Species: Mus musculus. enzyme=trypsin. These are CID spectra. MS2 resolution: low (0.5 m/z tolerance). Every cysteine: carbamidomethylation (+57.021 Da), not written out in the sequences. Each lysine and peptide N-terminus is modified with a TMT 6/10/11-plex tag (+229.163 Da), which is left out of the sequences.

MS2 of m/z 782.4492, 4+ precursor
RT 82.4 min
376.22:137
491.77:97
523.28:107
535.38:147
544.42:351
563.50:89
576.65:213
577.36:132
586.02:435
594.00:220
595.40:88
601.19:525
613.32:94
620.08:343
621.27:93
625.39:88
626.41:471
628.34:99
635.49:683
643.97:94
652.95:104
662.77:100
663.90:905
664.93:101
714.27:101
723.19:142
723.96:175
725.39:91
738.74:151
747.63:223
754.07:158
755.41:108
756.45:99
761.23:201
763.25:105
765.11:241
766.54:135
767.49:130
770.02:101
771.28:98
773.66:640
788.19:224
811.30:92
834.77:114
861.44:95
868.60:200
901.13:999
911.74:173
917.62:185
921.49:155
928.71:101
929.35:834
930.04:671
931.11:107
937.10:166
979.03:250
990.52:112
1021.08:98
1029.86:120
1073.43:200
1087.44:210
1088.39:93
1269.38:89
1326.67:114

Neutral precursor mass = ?
The m/z less the proton mass (1.00728), all multiplied by 4, is 3125.768 Da.

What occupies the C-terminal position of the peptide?
K, lysine.

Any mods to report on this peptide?
No.

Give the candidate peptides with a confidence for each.
GRAELLISTVGPEECVVPFLTRPK, 0.99

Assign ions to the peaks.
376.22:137 y1
491.77:97 b7²⁺
523.28:107 ?
535.38:147 ?
544.42:351 y7²⁺
563.50:89 ?
576.65:213 ?
577.36:132 ?
586.02:435 b9²⁺
594.00:220 y8²⁺
595.40:88 ?
601.19:525 y13³⁺
613.32:94 ?
620.08:343 y14³⁺
621.27:93 ?
625.39:88 b4-H2O
626.41:471 b4-NH3 or b10-H2O²⁺
628.34:99 ?
635.49:683 b10²⁺
643.97:94 ?
652.95:104 ?
662.77:100 ?
663.90:905 b11²⁺
664.93:101 ?
714.27:101 ?
723.19:142 ?
723.96:175 ?
725.39:91 ?
738.74:151 ?
747.63:223 ?
754.07:158 ?
755.41:108 ?
756.45:99 ?
761.23:201 ?
763.25:105 ?
765.11:241 ?
766.54:135 ?
767.49:130 ?
770.02:101 ?
771.28:98 ?
773.66:640 ?
788.19:224 y11²⁺
811.30:92 ?
834.77:114 ?
861.44:95 ?
868.60:200 ?
901.13:999 y13²⁺
911.74:173 ?
917.62:185 ?
921.49:155 b15²⁺
928.71:101 ?
929.35:834 y14²⁺
930.04:671 ?
931.11:107 ?
937.10:166 ?
979.03:250 y15²⁺
990.52:112 y6
1021.08:98 ?
1029.86:120 y16²⁺
1073.43:200 y17²⁺
1087.44:210 ?
1088.39:93 ?
1269.38:89 ?
1326.67:114 b11

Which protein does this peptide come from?
Methionine--tRNA ligase, cytoplasmic (Mars1, Q68FL6), residues 24 to 47.

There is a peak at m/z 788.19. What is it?
It is y11²⁺ at m/z 788.19: the last 11 residues (ECVVPFLTRPK), charge 2+.

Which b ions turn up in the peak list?
b7, b9, b10, b11 and b15.